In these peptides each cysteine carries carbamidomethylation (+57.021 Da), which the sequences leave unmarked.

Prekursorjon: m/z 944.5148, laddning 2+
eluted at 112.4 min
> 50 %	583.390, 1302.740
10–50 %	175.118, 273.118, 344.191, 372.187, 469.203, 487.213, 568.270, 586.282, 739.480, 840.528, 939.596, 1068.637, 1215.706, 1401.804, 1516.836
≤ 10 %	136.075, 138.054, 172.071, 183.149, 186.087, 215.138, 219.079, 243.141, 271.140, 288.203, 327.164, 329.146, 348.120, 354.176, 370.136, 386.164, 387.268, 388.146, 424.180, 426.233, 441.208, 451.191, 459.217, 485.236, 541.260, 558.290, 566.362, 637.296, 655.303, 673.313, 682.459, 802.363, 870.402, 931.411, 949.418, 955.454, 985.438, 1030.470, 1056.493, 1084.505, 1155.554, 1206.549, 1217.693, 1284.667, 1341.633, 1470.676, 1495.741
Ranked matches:
1. TGGGVDVSFEVTGVPVVLR (confidence 99%)
Elemental formula: C84H138N22O27
Precursor error: +2.6 ppm
Intensity explained: 81%
Cleavages seen: 14 of 18
Protein: Acetoin reductase/2,3-butanediol dehydrogenase (BATR1942_00630, A0ABM5LTJ7)
Observed mass: 1887.015 Da
Order not shown by the fragments: T1-G4, P15-V16
Assignments: int(GGG) 172.071, y1 175.118, int(GGGV) 271.140, b4 273.118, y2 288.203, int(GGVD) 329.146, a5 344.191, b5-18 354.176, b5 372.187, y3 387.268, a6 459.217, b6-18 469.203, b6 487.213, a7 558.290, y5-17 566.362, b7-18 568.270, y5 583.390, b7 586.282, b8-18 655.303, b8 673.313, y6 682.459, y7 739.480, b9-18 802.363, y8 840.528, b10-18 931.411, y9 939.596, b10 949.418, y10 1068.637, b13 1206.549, y11 1215.706, y12 1302.740, y13 1401.804, y14 1516.836

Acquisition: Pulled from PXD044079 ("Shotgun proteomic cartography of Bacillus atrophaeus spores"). Species: Bacillus atrophaeus ATCC 9372. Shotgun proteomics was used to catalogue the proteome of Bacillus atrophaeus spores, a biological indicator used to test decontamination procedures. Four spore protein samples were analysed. The peptides come from proteins digested with trypsin. MS used: Q Exactive HF.